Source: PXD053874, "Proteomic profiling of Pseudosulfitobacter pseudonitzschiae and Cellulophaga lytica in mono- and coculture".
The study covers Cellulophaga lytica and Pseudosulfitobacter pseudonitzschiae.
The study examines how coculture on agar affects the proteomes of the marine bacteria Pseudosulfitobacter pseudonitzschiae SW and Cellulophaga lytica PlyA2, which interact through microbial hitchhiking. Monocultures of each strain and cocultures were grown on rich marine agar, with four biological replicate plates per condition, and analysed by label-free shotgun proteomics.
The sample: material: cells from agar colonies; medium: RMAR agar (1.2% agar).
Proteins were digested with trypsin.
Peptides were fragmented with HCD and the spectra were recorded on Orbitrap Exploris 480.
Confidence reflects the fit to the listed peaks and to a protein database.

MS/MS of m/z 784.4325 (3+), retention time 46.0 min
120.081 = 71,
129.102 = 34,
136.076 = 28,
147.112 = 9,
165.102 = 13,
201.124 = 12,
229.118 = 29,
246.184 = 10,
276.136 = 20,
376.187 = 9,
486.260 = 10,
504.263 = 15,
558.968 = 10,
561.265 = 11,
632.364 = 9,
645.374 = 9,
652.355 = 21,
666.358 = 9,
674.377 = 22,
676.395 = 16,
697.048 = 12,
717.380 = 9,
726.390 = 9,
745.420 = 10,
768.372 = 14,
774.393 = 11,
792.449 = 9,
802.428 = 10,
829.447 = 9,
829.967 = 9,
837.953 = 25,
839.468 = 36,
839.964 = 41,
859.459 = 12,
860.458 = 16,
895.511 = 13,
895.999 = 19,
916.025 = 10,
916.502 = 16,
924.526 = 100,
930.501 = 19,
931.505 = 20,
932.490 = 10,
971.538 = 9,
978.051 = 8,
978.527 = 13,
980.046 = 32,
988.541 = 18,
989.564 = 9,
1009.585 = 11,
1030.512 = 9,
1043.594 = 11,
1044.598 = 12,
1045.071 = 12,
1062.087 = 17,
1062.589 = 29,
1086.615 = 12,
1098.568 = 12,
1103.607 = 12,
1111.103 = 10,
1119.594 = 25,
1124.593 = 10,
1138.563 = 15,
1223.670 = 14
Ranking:
1) IDFQGIINNIHNNLIKEEVK	very strong
Modifications: none | Monoisotopic mass: 2350.2645 Da | Matched intensity: 46% | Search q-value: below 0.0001 | Protein's organism: Cellulophaga lytica | Precursor neutral mass: 2350.276 Da
Assignments:
120.08 Imm-F
839.96 y14++ isotope
839.47 y14++
129.10 y1-H2O
980.05 y17-NH3++
1062.59 y18++ isotope
229.12 b2
1119.59 y19++
276.14 int FQ
896.00 y15++
988.54 y17++
1062.09 y18++
860.46 b15++
504.26 y4
1223.67 y10
1086.62 y9
201.12 a2
561.27 b5
486.26 y4-H2O
246.18 y2
376.19 b3
147.11 y1
632.36 y5
717.38 y12-NH3++